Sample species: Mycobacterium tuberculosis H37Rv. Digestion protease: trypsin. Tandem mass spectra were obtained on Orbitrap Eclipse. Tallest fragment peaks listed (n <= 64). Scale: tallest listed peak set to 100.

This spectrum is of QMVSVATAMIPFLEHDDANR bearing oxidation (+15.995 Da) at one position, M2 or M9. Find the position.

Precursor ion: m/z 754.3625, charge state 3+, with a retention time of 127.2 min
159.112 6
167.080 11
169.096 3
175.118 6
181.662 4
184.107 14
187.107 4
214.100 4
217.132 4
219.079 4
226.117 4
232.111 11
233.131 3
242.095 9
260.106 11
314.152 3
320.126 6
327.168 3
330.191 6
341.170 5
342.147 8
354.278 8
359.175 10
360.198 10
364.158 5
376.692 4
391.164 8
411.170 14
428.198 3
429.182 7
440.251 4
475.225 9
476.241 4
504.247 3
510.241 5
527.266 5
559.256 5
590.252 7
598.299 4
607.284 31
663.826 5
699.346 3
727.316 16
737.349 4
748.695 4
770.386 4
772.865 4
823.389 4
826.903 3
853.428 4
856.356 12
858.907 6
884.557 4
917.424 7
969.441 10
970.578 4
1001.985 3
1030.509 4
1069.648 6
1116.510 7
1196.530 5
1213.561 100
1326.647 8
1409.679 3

Localized to M9: QMVSVATAM(ox)IPFLEHDDANR. A modification at M9 accounts for b2 at 260.106, b3 at 359.175 and y15++ at 858.907, whereas one at M2 does not.

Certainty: 99%
Ion assignments: y1 +R at 175.118, y3 +AN at 360.198, y4 +D at 475.225, y5 +D at 590.252, y6 +H at 727.316, y6++ at 364.158, y7 +E at 856.356, y8 +L at 969.441, y9 +F at 1116.510, y10 +P at 1213.561, y10++ at 607.284, y11 +I at 1326.647, y11++ at 663.826, y12++ +M(ox) at 737.349, y13++ +A at 772.865, y14++ +T at 823.389, y15++ +A at 858.907, b2 +QM at 260.106, b3 +V at 359.175, y10-NH3 at 1196.530, y12-CH4SO at 1409.679, y15-CH4SO++ at 826.903, b2-H2O at 242.095, b3-H2O at 341.170, b3-NH3 at 342.147, b4-H2O at 428.198, b4-NH3 at 429.182, b5-H2O at 527.266, b6-H2O at 598.299, b7-H2O at 699.346, b8-H2O at 770.386, b9-H2O at 917.424, b10-H2O at 1030.509, a2 at 232.111, precursor-NH3+++ at 748.695, VS-CO internal at 159.112, VS-H2O internal at 169.096, VS internal at 187.107, AM(ox) internal at 219.079, TAM(ox) internal at 320.126, ATAM(ox) internal at 391.164